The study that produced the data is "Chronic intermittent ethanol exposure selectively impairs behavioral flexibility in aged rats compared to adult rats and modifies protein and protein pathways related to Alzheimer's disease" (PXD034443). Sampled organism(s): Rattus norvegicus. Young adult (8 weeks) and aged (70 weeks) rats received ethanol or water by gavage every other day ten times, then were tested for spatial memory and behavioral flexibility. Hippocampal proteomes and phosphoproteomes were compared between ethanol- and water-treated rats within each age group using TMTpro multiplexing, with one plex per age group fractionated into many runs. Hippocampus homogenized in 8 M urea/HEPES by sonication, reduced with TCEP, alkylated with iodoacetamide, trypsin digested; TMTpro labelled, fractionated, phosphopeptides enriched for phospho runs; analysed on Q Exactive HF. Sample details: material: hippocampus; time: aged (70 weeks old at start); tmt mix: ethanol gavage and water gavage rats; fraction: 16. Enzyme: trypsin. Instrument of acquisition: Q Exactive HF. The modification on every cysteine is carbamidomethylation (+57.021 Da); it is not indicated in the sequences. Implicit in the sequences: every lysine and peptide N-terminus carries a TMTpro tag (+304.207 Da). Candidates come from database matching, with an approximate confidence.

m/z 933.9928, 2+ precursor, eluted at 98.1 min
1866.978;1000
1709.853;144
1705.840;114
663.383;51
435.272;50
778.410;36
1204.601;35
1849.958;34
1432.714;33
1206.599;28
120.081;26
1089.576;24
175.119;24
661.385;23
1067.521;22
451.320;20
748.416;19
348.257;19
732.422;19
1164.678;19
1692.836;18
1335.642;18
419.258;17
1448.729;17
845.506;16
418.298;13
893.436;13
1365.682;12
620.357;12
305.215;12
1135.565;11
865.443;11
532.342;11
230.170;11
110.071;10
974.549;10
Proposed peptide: NLEALEDDLDFLR (0.99)
PTMs: only the fixed ones
Theoretical neutral mass: 1865.9695 Da
Matched intensity: 75%
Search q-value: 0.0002
Neutral mass: 1865.971 Da
Identified fragments: 1866.978 prec, 663.383 y5, 435.272 y3, 778.410 y6, 1204.601 b8, 1432.714 b10, 1206.599 y10, 120.081 imm(F), 1089.576 b7, 175.119 y1, 661.385 b3, 732.422 b4, 1335.642 y11, 419.258 b1, 1448.729 y12, 845.506 b5, 893.436 y7, 305.215 cleaved tag, 1135.565 y9, 532.342 b2, 974.549 b6